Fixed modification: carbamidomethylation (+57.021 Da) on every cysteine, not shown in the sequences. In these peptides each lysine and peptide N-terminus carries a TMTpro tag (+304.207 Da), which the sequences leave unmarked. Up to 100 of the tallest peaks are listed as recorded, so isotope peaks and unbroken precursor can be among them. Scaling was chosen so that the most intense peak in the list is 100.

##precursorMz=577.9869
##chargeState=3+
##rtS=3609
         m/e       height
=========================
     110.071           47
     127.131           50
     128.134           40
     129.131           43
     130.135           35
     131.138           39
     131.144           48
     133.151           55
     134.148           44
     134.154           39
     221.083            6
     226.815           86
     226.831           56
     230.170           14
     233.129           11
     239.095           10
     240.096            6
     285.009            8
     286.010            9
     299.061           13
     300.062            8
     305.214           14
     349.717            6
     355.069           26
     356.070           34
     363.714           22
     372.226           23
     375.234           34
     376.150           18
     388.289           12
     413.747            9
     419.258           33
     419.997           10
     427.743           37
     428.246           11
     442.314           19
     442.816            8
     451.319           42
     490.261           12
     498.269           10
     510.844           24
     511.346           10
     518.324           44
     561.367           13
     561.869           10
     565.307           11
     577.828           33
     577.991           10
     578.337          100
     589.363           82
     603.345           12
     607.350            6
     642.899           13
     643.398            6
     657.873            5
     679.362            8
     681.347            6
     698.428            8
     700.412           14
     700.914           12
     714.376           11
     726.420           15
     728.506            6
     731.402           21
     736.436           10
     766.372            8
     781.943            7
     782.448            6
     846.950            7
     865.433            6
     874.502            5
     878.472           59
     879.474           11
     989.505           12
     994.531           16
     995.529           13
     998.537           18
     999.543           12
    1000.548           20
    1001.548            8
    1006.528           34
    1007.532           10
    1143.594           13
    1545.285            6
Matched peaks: immonium H at 110.071; reporter at 127.131; reporter at 128.134; reporter at 129.131; reporter at 130.135; reporter at 131.138; reporter at 131.144; reporter at 133.151; reporter at 134.148; reporter at 134.154; tag ion at 305.214; b4^2 at 363.714; y3 at 375.234; b1 at 419.258; b5^2 at 427.743; b5^2+i at 428.246; y4 at 490.261; b2 at 518.324; a3 at 561.367; b7^2 at 565.307; b3 at 589.363; y5 at 603.345; b9^2 at 679.362; a4 at 698.428; y6-NH3 at 714.376; b4 at 726.420; y6 at 731.402; y7 at 878.472; y7+i at 879.474; y8-NH3 at 989.505; y8 at 1006.528; y8+i at 1007.532; y9 at 1143.594
Rank 1: NVAHQFQLDSLR (near certain, 99%)
Modifications: only the fixed ones | Elemental formula: C70[13C]7H123N21[15N]2O22 | Mass error: +0.0 ppm | Cleavages seen: 9 of 11 | Protein match: DSBA-like thioredoxin domain-containing protein (Bd1520, Q6MMV4) | Position in protein: 127-138 | Protein's organism: Bdellovibrio bacteriovorus | Order not shown by the fragments: S10-R12

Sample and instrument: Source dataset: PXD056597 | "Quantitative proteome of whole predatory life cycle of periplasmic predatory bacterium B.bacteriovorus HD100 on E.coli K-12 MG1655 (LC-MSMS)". Sample from Bdellovibrio bacteriovorus HD100. The sample: strain: HD100 and K-12 MG1655; material: cell pellet; genotype: wild type; medium: Ca/HEPES buffer. For digestion, trypsin was used. The instrument was Orbitrap Fusion Lumos.